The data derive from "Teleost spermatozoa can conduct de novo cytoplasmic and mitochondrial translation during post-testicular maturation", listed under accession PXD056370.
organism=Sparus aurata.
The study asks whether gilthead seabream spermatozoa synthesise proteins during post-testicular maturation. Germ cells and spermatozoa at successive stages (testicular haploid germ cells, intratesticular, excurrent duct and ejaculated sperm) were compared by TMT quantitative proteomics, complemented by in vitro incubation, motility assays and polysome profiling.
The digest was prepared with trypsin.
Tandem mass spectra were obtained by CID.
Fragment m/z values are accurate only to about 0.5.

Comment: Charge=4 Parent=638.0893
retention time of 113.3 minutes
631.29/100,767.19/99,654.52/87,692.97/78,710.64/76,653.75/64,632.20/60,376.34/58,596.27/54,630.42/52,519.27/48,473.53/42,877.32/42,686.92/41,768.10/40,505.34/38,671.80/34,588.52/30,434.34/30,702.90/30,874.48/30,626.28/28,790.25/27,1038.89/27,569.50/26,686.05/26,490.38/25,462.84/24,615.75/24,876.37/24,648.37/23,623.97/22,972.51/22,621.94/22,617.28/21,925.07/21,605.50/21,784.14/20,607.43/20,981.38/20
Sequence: [TMT6plex]-C[Carbamidomethyl]VGIAEIDGAIHNPDGIDPK[TMT6plex]
Assignment confidence: 90%
Other possibilities: none
Mods: a TMT 6/10/11-plex tag on the N-terminus, carbamidomethylation on C1 and a TMT 6/10/11-plex tag on K20; Chemical formula: C105[13C]8H183N27[15N]2O35S; Calculated mass: 2548.3361 Da; Precursor error: -3.1 ppm; Matched intensity: 17%; Bond coverage: 5 of 19; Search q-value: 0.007; Residues the ladder does not order: C1-I4, A5-G16
Labelled peaks:
631.29/100 [y16+++],767.19/99 [unknown],654.52/87 [unknown],692.97/78 [unknown],710.64/76 [unknown],653.75/64 [unknown],632.20/60 [unknown],376.34/58 [y1+],596.27/54 [unknown],630.42/52 [unknown],519.27/48 [unknown],473.53/42 [y2+],877.32/42 [unknown],686.92/41 [unknown],768.10/40 [unknown],505.34/38 [unknown],671.80/34 [unknown],588.52/30 [y3+],434.34/30 [unknown],702.90/30 [unknown],874.48/30 [unknown],626.28/28 [unknown],790.25/27 [unknown],1038.89/27 [unknown],569.50/26 [unknown],686.05/26 [unknown],490.38/25 [unknown],462.84/24 [unknown],615.75/24 [unknown],876.37/24 [unknown],648.37/23 [unknown],623.97/22 [unknown],972.51/22 [b7+ or b17-H2O++],621.94/22 [unknown],617.28/21 [unknown],925.07/21 [b16++],605.50/21 [unknown],784.14/20 [unknown],607.43/20 [unknown],981.38/20 [unknown]